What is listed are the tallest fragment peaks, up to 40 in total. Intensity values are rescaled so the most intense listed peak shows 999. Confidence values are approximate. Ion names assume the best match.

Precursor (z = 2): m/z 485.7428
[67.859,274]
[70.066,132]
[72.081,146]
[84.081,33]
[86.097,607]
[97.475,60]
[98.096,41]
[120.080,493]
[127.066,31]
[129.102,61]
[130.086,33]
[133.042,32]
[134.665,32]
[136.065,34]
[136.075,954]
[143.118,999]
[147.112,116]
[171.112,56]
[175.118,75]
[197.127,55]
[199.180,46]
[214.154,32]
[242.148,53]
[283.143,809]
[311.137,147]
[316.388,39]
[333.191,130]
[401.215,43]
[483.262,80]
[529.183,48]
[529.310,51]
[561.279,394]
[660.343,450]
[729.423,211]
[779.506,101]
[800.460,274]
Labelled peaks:
147.112 → y1 +K
333.191 → y2 +W
561.279 → y5 +GGN
660.343 → y6 +V
311.137 → b2 +YF
129.102 → y1-H2O
130.086 → y1-NH3
283.143 → a2
72.081 → V immonium
84.081 → K-NH3 immonium
120.080 → F immonium
136.075 → Y immonium
Candidate: YFVGGNWK
Match probability: 0.90
PTMs: none; Chemical formula: C48H63N11O11; Mass error: +0.2 ppm; Neutral mass: 969.471 Da

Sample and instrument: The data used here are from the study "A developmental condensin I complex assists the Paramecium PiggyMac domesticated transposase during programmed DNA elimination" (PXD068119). This sample is of Paramecium tetraurelia origin. The proteins underwent trypsin digestion. Measurements were performed with timsTOF Pro 2 as the instrument.